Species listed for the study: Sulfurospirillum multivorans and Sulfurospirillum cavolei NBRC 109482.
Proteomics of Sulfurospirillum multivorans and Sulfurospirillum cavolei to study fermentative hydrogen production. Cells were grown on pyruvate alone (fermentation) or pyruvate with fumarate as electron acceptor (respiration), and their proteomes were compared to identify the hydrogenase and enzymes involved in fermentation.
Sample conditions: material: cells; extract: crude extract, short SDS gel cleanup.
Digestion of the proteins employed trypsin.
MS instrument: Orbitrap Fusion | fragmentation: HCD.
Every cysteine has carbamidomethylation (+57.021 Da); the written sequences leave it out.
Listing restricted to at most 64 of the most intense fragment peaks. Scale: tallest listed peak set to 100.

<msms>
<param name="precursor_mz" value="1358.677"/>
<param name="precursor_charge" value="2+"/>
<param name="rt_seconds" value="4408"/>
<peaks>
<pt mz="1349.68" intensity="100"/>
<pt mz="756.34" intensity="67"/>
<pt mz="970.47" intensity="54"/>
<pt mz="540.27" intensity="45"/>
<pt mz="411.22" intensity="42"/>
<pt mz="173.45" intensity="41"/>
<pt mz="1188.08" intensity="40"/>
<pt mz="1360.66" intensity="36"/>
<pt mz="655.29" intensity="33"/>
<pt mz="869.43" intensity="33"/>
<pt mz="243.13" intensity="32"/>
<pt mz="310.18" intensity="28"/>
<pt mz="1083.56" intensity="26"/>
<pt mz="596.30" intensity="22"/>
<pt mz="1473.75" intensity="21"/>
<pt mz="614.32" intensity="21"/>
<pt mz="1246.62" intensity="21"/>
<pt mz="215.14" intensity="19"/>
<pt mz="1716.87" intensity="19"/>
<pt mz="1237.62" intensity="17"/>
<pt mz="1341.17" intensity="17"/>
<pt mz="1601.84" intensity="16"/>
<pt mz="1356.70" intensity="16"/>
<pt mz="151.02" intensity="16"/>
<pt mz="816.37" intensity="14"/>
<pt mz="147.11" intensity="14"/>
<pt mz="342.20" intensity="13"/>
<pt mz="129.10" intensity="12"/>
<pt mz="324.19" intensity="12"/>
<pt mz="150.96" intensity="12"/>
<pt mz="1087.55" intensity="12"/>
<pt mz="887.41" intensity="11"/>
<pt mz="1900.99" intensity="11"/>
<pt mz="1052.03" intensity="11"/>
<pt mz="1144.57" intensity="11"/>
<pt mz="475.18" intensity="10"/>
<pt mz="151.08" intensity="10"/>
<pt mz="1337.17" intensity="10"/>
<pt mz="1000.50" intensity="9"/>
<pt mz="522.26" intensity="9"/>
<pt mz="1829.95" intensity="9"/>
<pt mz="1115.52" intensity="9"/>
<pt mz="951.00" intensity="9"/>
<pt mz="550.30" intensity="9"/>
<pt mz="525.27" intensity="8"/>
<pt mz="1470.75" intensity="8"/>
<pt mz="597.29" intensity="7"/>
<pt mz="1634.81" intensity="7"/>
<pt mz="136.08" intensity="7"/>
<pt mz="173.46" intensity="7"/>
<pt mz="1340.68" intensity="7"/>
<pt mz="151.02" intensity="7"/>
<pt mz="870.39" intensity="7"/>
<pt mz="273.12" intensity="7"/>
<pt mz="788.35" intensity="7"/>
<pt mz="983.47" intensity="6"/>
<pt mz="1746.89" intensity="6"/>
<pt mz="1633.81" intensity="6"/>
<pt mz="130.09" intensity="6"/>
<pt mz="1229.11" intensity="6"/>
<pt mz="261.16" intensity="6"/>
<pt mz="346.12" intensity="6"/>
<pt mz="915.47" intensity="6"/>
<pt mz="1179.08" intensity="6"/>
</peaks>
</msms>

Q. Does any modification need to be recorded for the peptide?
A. None.

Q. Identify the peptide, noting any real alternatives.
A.
  ELVSNASDALDKLNYLTLTDETYK: 99%

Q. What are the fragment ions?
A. 1349.68 -> precursor-H2O²⁺ | 756.34 -> y6 | 970.47 -> y8 | 540.27 -> y4 | 411.22 -> y3 | 1188.08 -> y21²⁺ | 1360.66 -> y11 | 655.29 -> y5 | 869.43 -> y7 | 243.13 -> b2 | 310.18 -> y2 | 1083.56 -> y9 | 596.30 -> b6-H2O | 1473.75 -> y12 | 614.32 -> b6 | 1246.62 -> y10 | 215.14 -> a2 | 1716.87 -> y14 | 1237.62 -> y22²⁺ | 1601.84 -> y13 | 1356.70 -> b13 | 816.37 -> b8 | 147.11 -> y1 | 342.20 -> b3 | 129.10 -> y1-H2O | 324.19 -> b3-H2O | 1087.55 -> y19²⁺ | 887.41 -> b9 | 1900.99 -> y16 | 1052.03 -> y18²⁺ | 1144.57 -> y20²⁺ | 1000.50 -> b10 | 522.26 -> y4-H2O | 1829.95 -> y15 | 1115.52 -> b11 | 951.00 -> y16²⁺ | 525.27 -> b5-H2O | 1470.75 -> b14 | 597.29 -> b6-NH3 | 1634.81 -> b15+i | 136.08 -> Y immonium | 870.39 -> b9-NH3 | 273.12 -> internal SNA | 983.47 -> b10-NH3 | 1746.89 -> b16 | 1633.81 -> b15 | 130.09 -> y1-NH3 | 1229.11 -> y22-NH3²⁺ | 346.12 -> internal TDE | 1179.08 -> y21-H2O²⁺